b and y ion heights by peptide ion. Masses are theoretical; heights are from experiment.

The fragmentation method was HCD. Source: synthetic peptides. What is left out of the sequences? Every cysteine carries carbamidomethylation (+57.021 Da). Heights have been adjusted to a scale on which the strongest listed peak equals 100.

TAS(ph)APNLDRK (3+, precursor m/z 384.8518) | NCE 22
1. 147.113 9.0 = y1
2. 152.111 20.0 = y2²⁺
3. 173.092 61.0 = b2
4. 266.166 5.0 = y4²⁺
5. 303.214 15.0 = y2
6. 323.188 2.0 = y5²⁺
7. 340.090 4.0 = b3
8. 371.714 100.0 = y6²⁺
9. 407.233 35.0 = y7²⁺
10. 418.241 28.0 = y3
11. 490.732 76.0 = y8²⁺
12. 526.250 8.0 = y9²⁺
13. 531.325 22.0 = y4
14. 622.223 6.0 = b6
15. 645.368 18.0 = y5
16. 742.421 26.0 = y6

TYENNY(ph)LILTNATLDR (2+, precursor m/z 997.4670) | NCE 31
1. 175.119 15.0 = y1
2. 265.118 13.0 = b2
3. 290.146 5.0 = y2
4. 394.161 3.0 = b3
5. 403.230 5.0 = y3
6. 504.278 12.0 = y4
7. 508.204 2.0 = b4
8. 575.315 12.0 = y5
9. 689.358 25.0 = y6
10. 790.405 66.0 = y7
11. 865.276 7.0 = b6
12. 903.489 100.0 = y8
13. 978.360 6.0 = b7
14. 1016.573 63.0 = y9
15. 1091.444 3.0 = b8
16. 1129.658 51.0 = y10
17. 1372.687 13.0 = y11
18. 1486.730 11.0 = y12
19. 1600.773 3.0 = y13

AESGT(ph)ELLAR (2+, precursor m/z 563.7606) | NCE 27
1. 175.119 16.0 = y1
2. 201.087 92.0 = b2
3. 246.156 28.0 = y2
4. 288.119 12.0 = b3
5. 345.140 2.0 = b4
6. 359.240 33.0 = y3
7. 420.205 2.0 = y7²⁺
8. 463.721 52.0 = y8²⁺
9. 472.324 34.0 = y4
10. 528.242 8.0 = y9²⁺
11. 601.367 29.0 = y5
12. 768.281 2.0 = b7
13. 839.402 16.0 = y7
14. 926.434 100.0 = y8
15. 952.402 2.0 = b9

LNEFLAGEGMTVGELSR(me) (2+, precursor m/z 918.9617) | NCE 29
1. 228.134 14.0 = b2
2. 276.167 3.0 = y2
3. 357.177 24.0 = b3
4. 389.251 5.0 = y3
5. 504.245 20.0 = b4
6. 575.315 20.0 = y5
7. 617.329 4.0 = b5
8. 674.383 9.0 = y6
9. 688.366 3.0 = b6
10. 775.431 16.0 = y7
11. 874.430 4.0 = b8
12. 906.471 9.0 = y8
13. 963.493 55.0 = y9
14. 1092.535 19.0 = y10
15. 1149.557 100.0 = y11
16. 1220.594 89.0 = y12
17. 1333.678 37.0 = y13
18. 1480.746 13.0 = y14

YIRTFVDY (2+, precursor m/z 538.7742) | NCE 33
1. 182.081 90.0 = y1
2. 277.155 4.0 = b2
3. 297.108 55.0 = y2
4. 341.190 1.0 = b5²⁺
5. 390.724 1.0 = b6²⁺
6. 433.256 12.0 = b3
7. 448.237 2.0 = b7²⁺
8. 534.303 8.0 = b4
9. 681.372 58.0 = b5
10. 780.440 71.0 = b6
11. 800.394 25.0 = y6
12. 895.467 100.0 = b7
13. 913.478 7.0 = y7

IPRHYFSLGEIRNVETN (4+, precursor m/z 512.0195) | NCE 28
1. 133.061 93.0 = y1
2. 211.144 2.0 = b2
3. 234.108 29.0 = y2
4. 252.656 3.0 = b4²⁺
5. 334.187 13.0 = b5²⁺
6. 407.722 34.0 = b6²⁺
7. 451.238 50.0 = b7²⁺
8. 490.605 6.0 = b12³⁺
9. 504.304 14.0 = b4
10. 507.780 75.0 = b8²⁺
11. 528.620 62.0 = b13³⁺
12. 536.290 27.0 = b9²⁺
13. 561.642 76.0 = b14³⁺
14. 600.812 37.0 = b10²⁺
15. 604.657 100.0 = b15³⁺
16. 638.339 24.0 = b16³⁺
17. 657.354 4.0 = b11²⁺
18. 667.367 15.0 = b5
19. 735.404 4.0 = b12²⁺
20. 792.426 41.0 = b13²⁺
21. 814.436 7.0 = b6
22. 841.960 25.0 = b14²⁺
23. 901.468 9.0 = b7
24. 906.481 57.0 = b15²⁺
25. 1014.552 2.0 = b8

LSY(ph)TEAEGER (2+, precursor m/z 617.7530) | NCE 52
1. 175.119 100.0 = y1
2. 201.123 11.0 = b2
3. 304.162 6.0 = y2
4. 361.183 46.0 = y3
5. 490.226 13.0 = y4
6. 561.263 31.0 = y5
7. 690.305 11.0 = y6
8. 791.353 12.0 = y7

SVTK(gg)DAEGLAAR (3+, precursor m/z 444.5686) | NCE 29
1. 175.119 31.0 = y1
2. 187.108 40.0 = b2
3. 215.642 3.0 = y4²⁺
4. 246.156 17.0 = y2
5. 288.155 3.0 = b3
6. 317.193 68.0 = y3
7. 344.193 14.0 = y7²⁺
8. 430.277 18.0 = y4
9. 487.299 100.0 = y5
10. 522.775 17.0 = y9²⁺
11. 573.299 44.0 = y10²⁺
12. 616.341 33.0 = y6
13. 687.378 30.0 = y7
14. 802.405 81.0 = y8
15. 902.421 3.0 = b8